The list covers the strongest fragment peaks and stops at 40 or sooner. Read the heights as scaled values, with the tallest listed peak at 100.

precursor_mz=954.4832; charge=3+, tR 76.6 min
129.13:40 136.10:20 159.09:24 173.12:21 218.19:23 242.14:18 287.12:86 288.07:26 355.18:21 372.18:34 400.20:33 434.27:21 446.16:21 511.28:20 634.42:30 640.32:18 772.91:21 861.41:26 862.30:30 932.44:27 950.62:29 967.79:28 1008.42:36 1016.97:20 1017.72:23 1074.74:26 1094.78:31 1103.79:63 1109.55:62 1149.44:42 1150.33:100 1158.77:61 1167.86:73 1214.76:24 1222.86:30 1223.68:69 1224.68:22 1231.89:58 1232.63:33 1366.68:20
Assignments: y1-H2O 129.13; b2 173.12; y2 218.19; b3 287.12; a4 372.18; b4 400.20; y4 434.27; b5-NH3 511.28; y6 634.42; b6-NH3 640.32; y8-H2O or y16++ 861.41; y18++ 967.79; y9 1008.42; y19++ 1016.97; y20++ 1074.74; y10 1109.55; y22++ 1167.86; b23++ 1214.76; y23-H2O++ 1222.86; y23++ 1231.89; y13 1366.68
Peptide: DGNIQEGDVVLKINGTVTENMSLTDAK, 99%
Formula: C119H201N33O46S | Mass error: +5.4 ppm | Explained intensity: 52% | Bonds covered: 13 of 26 | Species: Mus musculus | Order not fixed by the main ion series: D1-G2, E6-G7, V10-N14, G15-V17, E19-M21, S22-L23, T24-D25, A26-K27

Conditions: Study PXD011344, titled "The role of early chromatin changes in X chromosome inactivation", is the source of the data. The material is from Mus musculus. Sample details: strain: TX1072 female embryonic stem cell line or derived clone; material: embryonic stem cell nuclear extract; extract: anti-FLAG immunoprecipitation, on-bead digest. Digestion enzyme: trypsin. Data were collected with HCD fragmentation on Orbitrap Fusion. Fragment tolerance: 0.5 m/z.